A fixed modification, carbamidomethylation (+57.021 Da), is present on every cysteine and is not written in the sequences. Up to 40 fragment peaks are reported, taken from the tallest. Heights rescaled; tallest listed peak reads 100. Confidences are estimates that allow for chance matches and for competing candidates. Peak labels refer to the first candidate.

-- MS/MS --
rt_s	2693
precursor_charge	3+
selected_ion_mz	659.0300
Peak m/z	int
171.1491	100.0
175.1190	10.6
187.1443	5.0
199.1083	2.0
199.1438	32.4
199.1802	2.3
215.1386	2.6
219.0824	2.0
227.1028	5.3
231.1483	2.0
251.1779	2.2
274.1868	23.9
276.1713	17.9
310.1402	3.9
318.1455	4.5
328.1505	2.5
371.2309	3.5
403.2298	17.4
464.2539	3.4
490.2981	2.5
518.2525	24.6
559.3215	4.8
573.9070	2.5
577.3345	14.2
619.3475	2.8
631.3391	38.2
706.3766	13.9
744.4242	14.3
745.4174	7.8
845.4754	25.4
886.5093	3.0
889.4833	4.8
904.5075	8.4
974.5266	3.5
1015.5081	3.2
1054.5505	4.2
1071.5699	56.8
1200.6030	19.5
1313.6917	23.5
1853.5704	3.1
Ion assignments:
a_2: 171.1491
y_1: 175.1190
int(TL-CO): 187.1443
int(EP-CO): 199.1083
b_2: 199.1438
int(TL): 215.1386
int(EP): 227.1028
y_2: 274.1868
int(FK): 276.1713
int(PET-H2O): 310.1402
int(PET): 328.1505
int(KLE): 371.2309
y_3: 403.2298
int(STFK): 464.2539
int(TFKL): 490.2981
y_4: 518.2525
y_5: 631.3391
y_6: 744.4242
y_6 iso1: 745.4174
y_7: 845.4754
b_8-H2O: 886.5093
b_8: 904.5075
y_9-NH3: 1054.5505
y_9: 1071.5699
y_10: 1200.6030
y_11: 1313.6917
Sequence: VVSTFKLEPETLLDEVR, very likely, 95%
Formula: C89H147N21O29 | Intensity explained: 87% | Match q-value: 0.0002 | Stretches of unproven order: S3-K6, P9-E10

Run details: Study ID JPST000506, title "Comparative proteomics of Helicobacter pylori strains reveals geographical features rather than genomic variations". Sample details: organism: Helicobacter pylori. The peptides come from proteins digested with trypsin.